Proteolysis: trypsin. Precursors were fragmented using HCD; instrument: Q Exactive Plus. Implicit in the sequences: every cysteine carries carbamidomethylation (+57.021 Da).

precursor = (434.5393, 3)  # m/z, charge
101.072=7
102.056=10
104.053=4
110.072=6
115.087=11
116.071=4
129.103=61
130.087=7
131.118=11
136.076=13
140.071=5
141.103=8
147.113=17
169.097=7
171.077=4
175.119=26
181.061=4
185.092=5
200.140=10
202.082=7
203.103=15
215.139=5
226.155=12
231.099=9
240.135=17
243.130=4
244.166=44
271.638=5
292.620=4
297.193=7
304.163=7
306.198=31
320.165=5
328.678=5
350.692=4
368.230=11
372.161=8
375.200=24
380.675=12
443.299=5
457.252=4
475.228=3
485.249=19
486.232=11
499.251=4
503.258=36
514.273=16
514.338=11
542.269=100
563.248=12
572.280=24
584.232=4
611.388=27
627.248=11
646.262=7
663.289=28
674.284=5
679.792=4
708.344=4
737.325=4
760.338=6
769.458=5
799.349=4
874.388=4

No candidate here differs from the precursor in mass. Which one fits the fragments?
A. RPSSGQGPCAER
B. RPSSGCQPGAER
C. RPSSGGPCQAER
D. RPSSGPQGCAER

Result: C, RPSSGGPCQAER. b and y ions matched: 6 for A, 6 for B, 14 for C and 6 for D.

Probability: 99%
Interpreted peaks: 542.269 (b6); 503.258 (y4); 663.289 (y5); 175.119 (y1); 375.200 (y3); 485.249 (b5); 514.273 (a6); 380.675 (y6 2+); 486.232 (y4-NH3); 102.056 (Imm-E); 372.161 (y6-NH3 2+); 101.072 (Imm-Q); 646.262 (y5-NH3); 304.163 (y2); 202.082 (internal-SGG); 760.338 (y6); 271.638 (b6 2+); 320.165 (b7 2+); 457.252 (a5); 243.130 (b5 2+); 874.388 (y8); 799.349 (b8)